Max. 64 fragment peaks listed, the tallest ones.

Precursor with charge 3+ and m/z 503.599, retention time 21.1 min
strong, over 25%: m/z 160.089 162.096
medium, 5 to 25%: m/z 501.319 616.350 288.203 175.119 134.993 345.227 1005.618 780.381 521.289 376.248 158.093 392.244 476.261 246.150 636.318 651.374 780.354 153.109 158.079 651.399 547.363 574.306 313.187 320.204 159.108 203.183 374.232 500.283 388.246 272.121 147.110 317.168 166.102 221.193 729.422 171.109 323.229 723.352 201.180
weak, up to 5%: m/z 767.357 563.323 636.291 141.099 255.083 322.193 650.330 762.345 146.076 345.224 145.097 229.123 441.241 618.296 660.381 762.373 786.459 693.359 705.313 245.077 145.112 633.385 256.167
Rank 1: (+304.21)-SEDSGLDGVVAR, 99%
Modifications: an iTRAQ 8-plex tag on the N-terminus | Theoretical neutral mass: 1507.7785 Da | Protein match: Ubiquitin carboxyl-terminal hydrolase 19 (Usp19, Q3UJD6) | Position in protein: 476-487 | Species: Mus musculus | Measured neutral mass: 1507.775 Da | Order not fixed by the main ion series: G8-V9, V10-A11
What each peak is: y1-NH3 (158.093); y1 (175.119); internal GVV (256.167); y3 (345.224); b1 (392.244); y5 (501.319); b2 (521.289); y6 (616.350); b3-H2O (618.296); b3 (636.318); b4 (723.352); y7 (729.422); b5-H2O (762.345); b5 (780.354); y8 (786.459)

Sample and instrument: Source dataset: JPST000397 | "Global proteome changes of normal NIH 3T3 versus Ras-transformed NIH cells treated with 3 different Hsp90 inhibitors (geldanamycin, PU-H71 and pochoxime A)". The biological source of the sample is Mus musculus. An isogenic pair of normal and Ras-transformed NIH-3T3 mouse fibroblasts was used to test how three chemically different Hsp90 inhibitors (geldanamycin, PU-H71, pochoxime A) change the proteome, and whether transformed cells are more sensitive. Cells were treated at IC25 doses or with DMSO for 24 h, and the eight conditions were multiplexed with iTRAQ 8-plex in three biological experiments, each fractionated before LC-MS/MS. Conditions of this sample: material: cultured fibroblast cells; time: 24 h treatment; medium: DMEM with 10% fetal bovine serum; mixed in run: normal NIH-3T3 and Ras-transformed NIH-3T3 cells treated with vehicle (DMSO), geldanamycin, PU-H71 or pochoxime A. Proteolytic enzyme: trypsin. Mass spectrometer: TripleTOF 5600.